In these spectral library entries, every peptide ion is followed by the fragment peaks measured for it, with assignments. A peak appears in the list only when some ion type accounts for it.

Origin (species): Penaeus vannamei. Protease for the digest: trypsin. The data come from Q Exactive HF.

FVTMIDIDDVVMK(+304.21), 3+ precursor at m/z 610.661
m/z 104.053 int 16 label imm. M
m/z 219.149 int 32 label a2
m/z 247.144 int 15 label b2
m/z 291.681 int 10 label y2++
m/z 330.180 int 10 label b3-H2O
m/z 344.142 int 7 label int. DID
m/z 348.191 int 16 label b3
m/z 451.315 int 100 label y1
m/z 459.170 int 9 label int. DIDD
m/z 479.231 int 7 label b4
m/z 582.356 int 77 label y2
m/z 592.317 int 8 label b5
m/z 681.425 int 26 label y3
m/z 707.342 int 12 label b6
Probability: 0.99

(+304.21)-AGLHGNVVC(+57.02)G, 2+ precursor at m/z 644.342
m/z 110.071 int 29 label imm. H
m/z 133.043 int 4 label imm. C(cam)
m/z 172.071 int 3 label int. GN
m/z 218.060 int 4 label y2-H2O
m/z 236.070 int 21 label y2
m/z 260.106 int 5 label int. VC(+57.02)
m/z 271.140 int 5 label int. GNV
m/z 335.138 int 3 label y3
m/z 370.720 int 21 label b5++
m/z 376.243 int 20 label b1
m/z 427.741 int 100 label b6++
m/z 433.268 int 9 label b2
m/z 468.274 int 7 label b7-H2O++
m/z 477.276 int 41 label b7++
m/z 518.363 int 5 label a3
m/z 526.810 int 4 label b8++
m/z 546.352 int 17 label b3
m/z 683.413 int 6 label b4
m/z 854.480 int 8 label b6
m/z 953.540 int 5 label b7
Probability: 0.99